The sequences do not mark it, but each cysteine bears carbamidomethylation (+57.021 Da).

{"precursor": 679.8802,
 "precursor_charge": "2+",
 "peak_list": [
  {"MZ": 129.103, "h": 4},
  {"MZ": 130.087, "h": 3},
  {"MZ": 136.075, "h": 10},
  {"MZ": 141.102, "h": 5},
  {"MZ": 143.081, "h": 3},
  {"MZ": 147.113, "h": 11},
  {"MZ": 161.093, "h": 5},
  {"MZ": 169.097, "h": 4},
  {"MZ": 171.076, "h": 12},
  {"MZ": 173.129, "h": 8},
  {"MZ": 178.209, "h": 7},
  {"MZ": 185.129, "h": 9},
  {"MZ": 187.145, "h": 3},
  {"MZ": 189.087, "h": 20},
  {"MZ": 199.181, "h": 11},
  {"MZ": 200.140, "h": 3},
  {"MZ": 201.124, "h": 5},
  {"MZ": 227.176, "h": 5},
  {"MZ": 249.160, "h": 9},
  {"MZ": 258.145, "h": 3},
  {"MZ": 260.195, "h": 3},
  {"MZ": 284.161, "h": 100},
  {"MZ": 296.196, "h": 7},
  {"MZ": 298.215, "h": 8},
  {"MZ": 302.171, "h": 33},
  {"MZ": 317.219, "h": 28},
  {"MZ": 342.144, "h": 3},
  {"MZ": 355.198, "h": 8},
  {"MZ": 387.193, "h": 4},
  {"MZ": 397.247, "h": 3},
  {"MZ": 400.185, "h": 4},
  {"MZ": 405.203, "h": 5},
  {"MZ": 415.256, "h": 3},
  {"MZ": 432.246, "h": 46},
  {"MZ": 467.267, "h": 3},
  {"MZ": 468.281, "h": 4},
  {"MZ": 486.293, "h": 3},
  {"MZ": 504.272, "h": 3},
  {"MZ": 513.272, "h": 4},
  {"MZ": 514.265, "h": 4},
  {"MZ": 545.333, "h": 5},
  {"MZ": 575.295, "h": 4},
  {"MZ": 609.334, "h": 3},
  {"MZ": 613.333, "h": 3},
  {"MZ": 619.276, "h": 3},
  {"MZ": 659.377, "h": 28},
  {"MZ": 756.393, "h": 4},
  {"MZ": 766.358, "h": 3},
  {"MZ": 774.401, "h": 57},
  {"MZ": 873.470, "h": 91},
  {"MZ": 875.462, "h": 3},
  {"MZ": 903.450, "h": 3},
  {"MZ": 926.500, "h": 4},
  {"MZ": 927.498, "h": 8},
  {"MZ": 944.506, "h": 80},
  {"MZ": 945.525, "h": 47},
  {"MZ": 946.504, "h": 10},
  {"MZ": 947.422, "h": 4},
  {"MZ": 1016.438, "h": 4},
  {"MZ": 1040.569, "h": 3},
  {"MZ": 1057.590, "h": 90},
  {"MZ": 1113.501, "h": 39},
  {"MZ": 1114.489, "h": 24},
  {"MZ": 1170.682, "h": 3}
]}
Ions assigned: 284.16: b3-18 | 873.47: y8 | 1057.59: y10 | 944.51: y9 | 774.40: y7 | 432.25: y4 | 302.17: b3 | 659.38: y6 | 317.22: y3 | 189.09: b2 | 171.08: b2-18 | 147.11: y1 | 199.18: int. IL-28 | 185.13: int. LA | 298.22: int. ILA | 545.33: y5 | 161.09: a2 | 227.18: int. IL | 129.10: y1-18 | 468.28: b5-18 | 756.39: y7-18 | 400.19: int. AVDN | 926.50: y9-18 | 130.09: y1-17 | 1170.68: y11 | 397.25: b4-18 | 415.26: b4 | 1040.57: y10-17 | 260.20: y2 | 486.29: b5
Match: STILAVDNLN[+0.9840]GIK (0.99)
Mods: deamidation on N10
Chemical formula: C59H103N15O21
Monoisotopic mass: 1357.7453 Da
Share of listed intensity explained: 72%
Bonds covered: 11 of 12
Species: Trichoplusia ni
Observed mass: 1357.746 Da

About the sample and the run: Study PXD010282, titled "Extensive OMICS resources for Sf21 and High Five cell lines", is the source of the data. Species in the dataset: Spodoptera frugiperda and Trichoplusia ni. Enzymatic digestion was performed using trypsin. Multiply charged fragments may be listed at their singly charged m/z, since the data were charge-deconvoluted.